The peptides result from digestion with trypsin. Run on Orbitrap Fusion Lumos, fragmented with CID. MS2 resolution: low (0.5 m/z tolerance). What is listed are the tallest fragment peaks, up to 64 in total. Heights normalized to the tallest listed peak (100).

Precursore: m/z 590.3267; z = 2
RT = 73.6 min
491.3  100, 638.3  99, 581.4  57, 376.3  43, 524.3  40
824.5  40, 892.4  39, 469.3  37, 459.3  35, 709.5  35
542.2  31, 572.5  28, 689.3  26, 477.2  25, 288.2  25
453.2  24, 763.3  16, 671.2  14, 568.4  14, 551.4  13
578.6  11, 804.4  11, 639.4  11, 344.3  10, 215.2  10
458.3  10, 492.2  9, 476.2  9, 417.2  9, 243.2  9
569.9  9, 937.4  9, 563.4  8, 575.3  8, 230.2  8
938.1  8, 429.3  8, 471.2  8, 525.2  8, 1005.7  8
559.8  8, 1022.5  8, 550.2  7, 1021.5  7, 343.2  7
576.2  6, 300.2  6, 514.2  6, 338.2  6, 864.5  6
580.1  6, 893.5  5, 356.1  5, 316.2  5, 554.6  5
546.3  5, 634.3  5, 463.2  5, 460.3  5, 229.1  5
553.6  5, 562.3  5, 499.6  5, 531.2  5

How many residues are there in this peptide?
The peptide has 8 residues.

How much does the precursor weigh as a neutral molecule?
Taking the proton mass 1.00728 off the m/z and then multiplying by 2 gives 1178.639 Da.

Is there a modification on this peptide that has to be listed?
Modified: yes (a TMT 6/10/11-plex tag on K8).

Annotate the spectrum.
376.3 (y1+); 491.3 (y2+); 638.3 (y3+); 709.5 (y4+); 824.5 (y5+); 937.4 (y6+); 469.3 (y6++); 243.2 (b2+); 356.1 (b3+); 471.2 (b4+); 542.2 (b5+); 689.3 (b6+); 804.4 (b7+); 338.2 (b3-H2O+); 453.2 (b4-H2O+); 524.3 (b5-H2O+); 215.2 (a2+); 514.2 (a5+); 581.4 (p-H2O++); 492.2 (y2+ 13C); 525.2 (b5-H2O+ 13C); 639.4 (y3+ 13C)

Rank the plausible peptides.
EILDAFDK[TMT6plex]
ID confidence: secure, 99%